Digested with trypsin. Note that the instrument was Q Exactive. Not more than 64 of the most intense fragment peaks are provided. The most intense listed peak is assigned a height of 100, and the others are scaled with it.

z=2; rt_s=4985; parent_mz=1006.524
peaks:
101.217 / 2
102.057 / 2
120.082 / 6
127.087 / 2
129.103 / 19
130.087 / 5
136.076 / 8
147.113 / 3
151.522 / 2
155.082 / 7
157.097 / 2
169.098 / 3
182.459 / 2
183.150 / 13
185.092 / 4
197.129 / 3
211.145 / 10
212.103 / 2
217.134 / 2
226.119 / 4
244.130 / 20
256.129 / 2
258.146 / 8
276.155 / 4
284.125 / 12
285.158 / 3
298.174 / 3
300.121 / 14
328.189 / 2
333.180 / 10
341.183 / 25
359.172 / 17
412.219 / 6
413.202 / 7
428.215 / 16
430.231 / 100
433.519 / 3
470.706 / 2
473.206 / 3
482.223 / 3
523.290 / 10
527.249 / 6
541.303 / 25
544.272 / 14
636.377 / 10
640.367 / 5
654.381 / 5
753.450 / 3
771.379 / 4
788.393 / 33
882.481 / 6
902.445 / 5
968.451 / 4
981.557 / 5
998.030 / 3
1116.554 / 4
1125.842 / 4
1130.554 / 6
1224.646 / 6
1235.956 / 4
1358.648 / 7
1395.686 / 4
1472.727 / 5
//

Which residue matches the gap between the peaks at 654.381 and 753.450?
A gap of 99.069 fits valine (V), residue mass 99.068.

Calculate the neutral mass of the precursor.
Multiplying (m/z − 1.00728) by 2 gives a neutral mass of 2011.033 Da.

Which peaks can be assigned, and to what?
147.113 (y(1)+) | 276.155 (y(2)+) | 333.180 (y(3)+) | 430.231 (y(4)+) | 544.272 (y(5)+) | 788.393 (y(7)+) | 902.445 (y(8)+) | 1130.554 (y(10)+) | 1358.648 (y(12)+) | 211.145 (b(2)+) | 298.174 (b(3)+) | 413.202 (b(4)+) | 541.303 (b(5)+) | 654.381 (b(6)+) | 753.450 (b(7)+) | 882.481 (b(8)+) | 981.557 (b(9)+) | 1224.646 (b(11)+) | 129.103 (y(1)-H2O+) | 130.087 (y(1)-NH3+) | 258.146 (y(2)-H2O+) | 412.219 (y(4)-H2O+) | 527.249 (y(5)-NH3+) | 771.379 (y(7)-NH3+) | 523.290 (b(5)-H2O+) | 636.377 (b(6)-H2O+) | 183.150 (a(2)+) | 127.087 (int. PG-CO) | 155.082 (int. PG) | 157.097 (int. PS-CO) | 185.092 (int. PS) | 212.103 (int. NP) | 244.130 (int. DK) | 284.125 (int. PGE) | 300.121 (int. PSD) | 328.189 (int. VEV) | 359.172 (int. NPF) | 428.215 (int. PSDK) | 640.367 (int. PSDKLV) | 120.082 (imm(F))

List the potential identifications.
#1 LPSDKLVEVENPFNPGEK, high, 99%

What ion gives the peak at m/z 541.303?
The signal at m/z 541.303 corresponds to b(5)+, namely the first 5 residues (LPSDK), charge 1+.